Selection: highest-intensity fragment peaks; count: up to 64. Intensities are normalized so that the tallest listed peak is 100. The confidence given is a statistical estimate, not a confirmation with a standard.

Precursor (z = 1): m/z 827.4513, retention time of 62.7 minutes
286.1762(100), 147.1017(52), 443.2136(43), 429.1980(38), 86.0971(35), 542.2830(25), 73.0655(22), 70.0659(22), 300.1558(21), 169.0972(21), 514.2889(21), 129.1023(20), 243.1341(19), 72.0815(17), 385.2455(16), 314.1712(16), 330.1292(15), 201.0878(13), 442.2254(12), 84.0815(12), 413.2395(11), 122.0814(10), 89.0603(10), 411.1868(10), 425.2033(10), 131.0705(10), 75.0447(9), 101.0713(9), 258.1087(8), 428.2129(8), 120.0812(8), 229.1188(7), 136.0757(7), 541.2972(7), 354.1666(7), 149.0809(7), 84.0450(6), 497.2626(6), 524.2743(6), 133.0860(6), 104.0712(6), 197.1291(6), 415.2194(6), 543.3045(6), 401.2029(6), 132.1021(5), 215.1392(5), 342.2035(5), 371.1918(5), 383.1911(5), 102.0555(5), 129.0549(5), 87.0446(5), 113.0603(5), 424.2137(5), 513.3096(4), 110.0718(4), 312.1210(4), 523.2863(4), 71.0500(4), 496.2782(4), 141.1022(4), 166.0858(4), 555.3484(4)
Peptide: IEAEVPAV
Certainty: 50%
Precursor neutral mass: 826.444 Da
Peak labels:
* 286.1762 = y3
* 443.2136 = b4
* 429.1980 = internal-EAEV
* 86.0971 = L/I immonium
* 542.2830 = b5
* 70.0659 = P immonium
* 300.1558 = internal-AEV
* 169.0972 = internal-PA
* 514.2889 = y5
* 243.1341 = b2
* 72.0815 = V immonium
* 385.2455 = y4
* 314.1712 = b3
* 330.1292 = internal-EAE
* 201.0878 = internal-EA
* 425.2033 = b4-H2O
* 229.1188 = internal-EV
* 84.0450 = E-H2O immonium
* 524.2743 = b5-H2O
* 197.1291 = internal-VP
* 415.2194 = a4
* 215.1392 = a2
* 102.0555 = E immonium
* 312.1210 = internal-EAE-H2O
* 496.2782 = y5-H2O
* 141.1022 = internal-PA-CO

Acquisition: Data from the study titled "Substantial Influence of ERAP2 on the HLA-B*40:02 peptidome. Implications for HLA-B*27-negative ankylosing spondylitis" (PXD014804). Material from Homo sapiens was analysed. Recorded for this sample: strain: HMy2.C1R transfected with HLA-B*40:02; material: B lymphoblastoid cells; extract: HLA class I-bound peptides (W6/32 immunoaffinity, acid elution). Enzyme field: none; sample not digested. Measured on Q Exactive (HCD).